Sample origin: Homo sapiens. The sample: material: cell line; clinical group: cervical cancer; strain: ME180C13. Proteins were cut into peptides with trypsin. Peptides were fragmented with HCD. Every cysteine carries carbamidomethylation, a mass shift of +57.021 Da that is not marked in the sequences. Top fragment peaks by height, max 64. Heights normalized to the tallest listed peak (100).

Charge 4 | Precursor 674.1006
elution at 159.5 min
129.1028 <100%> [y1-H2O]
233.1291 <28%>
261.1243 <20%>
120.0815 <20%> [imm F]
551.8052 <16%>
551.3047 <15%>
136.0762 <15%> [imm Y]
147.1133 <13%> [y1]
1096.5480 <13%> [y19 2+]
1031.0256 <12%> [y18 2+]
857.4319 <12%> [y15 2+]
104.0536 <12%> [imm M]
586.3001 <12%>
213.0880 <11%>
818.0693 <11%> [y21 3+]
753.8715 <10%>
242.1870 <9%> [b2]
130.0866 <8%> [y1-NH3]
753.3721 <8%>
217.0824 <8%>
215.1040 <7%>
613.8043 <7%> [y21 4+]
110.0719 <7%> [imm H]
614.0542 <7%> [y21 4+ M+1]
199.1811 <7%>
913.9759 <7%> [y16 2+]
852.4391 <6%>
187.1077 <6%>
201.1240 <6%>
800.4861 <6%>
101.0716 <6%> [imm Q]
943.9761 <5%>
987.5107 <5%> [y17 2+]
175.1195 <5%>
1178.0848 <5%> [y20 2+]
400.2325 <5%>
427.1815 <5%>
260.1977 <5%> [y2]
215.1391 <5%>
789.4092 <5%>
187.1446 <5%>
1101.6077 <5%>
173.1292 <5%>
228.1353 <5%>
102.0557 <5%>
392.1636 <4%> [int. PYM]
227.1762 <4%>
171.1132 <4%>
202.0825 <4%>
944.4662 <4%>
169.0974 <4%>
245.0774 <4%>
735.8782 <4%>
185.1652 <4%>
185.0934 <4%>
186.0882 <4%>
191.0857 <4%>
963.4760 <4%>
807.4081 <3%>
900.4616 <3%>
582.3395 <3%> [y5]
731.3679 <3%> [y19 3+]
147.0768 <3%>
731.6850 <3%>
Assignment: LKPYMSFLTQCRPLSASMHNAIK
Estimated confidence: probable, 90%
Modified residues: only the fixed ones
Molecular formula: C119H193N33O32S3
Calculated mass: 2692.3652 Da
Mass error: +3.0 ppm
Explained intensity: 51%
Source protein: Translation initiation factor eIF2B subunit delta (EIF2B4, Q9UI10)
Residues: 256-278
Organism: Homo sapiens
Measured neutral mass: 2692.373 Da